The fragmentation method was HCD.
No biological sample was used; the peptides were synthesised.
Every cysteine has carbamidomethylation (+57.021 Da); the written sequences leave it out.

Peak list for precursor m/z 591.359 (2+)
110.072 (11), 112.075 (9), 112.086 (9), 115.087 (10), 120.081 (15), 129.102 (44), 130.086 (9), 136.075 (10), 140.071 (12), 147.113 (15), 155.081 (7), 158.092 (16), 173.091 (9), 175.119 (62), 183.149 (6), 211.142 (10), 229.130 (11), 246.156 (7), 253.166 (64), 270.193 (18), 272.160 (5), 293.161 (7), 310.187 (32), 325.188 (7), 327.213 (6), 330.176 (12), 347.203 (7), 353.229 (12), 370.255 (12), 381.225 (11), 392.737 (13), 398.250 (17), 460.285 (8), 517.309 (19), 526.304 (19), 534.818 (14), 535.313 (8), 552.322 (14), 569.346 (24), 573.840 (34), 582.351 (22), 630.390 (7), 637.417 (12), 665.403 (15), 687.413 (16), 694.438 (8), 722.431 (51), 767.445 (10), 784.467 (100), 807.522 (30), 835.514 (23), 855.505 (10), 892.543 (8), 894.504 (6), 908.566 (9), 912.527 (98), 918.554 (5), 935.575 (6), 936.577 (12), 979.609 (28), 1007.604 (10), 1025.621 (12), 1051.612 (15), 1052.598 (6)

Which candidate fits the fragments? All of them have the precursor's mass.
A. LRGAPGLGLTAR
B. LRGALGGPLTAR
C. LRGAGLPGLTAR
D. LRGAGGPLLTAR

Candidate A: LRGAPGLGLTAR.

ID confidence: 99%
Annotation:
| m/z | ion |
|---|---|
| 784.467 | y8 |
| 912.527 | y10 |
| 253.166 | b2-NH3 |
| 175.119 | y1 |
| 722.431 | b8 |
| 310.187 | b3-NH3 |
| 807.522 | a9 |
| 979.609 | a11 |
| 835.514 | b9 |
| 582.351 | prec-H2O²⁺ |
| 517.309 | y5 |
| 526.304 | y11-NH3²⁺ |
| 270.193 | b2 |
| 398.250 | b4 |
| 687.413 | y7 |
| 158.092 | y1-NH3 |
| 665.403 | b7 |
| 534.818 | y11²⁺ |
| 552.322 | b6 |
| 392.737 | y8²⁺ |
| 637.417 | a7 |
| 370.255 | a4 |
| 330.176 | y3-NH3 |
| 381.225 | b4-NH3 |
| 229.130 | y2-NH3 |
| 1007.604 | b11 |
| 855.505 | y9 |
| 767.445 | y8-NH3 |
| 173.091 | internal-TA |
| 112.086 | Imm-R-NH3 |
| 460.285 | y4 |
| 694.438 | a8 |
| 347.203 | y3 |
| 630.390 | y6 |
| 325.188 | internal-PGLG |
| 155.081 | internal-PG |
| 246.156 | y2 |
| 327.213 | b3 |
| 918.554 | b10-H2O |
| 272.160 | internal-GLT |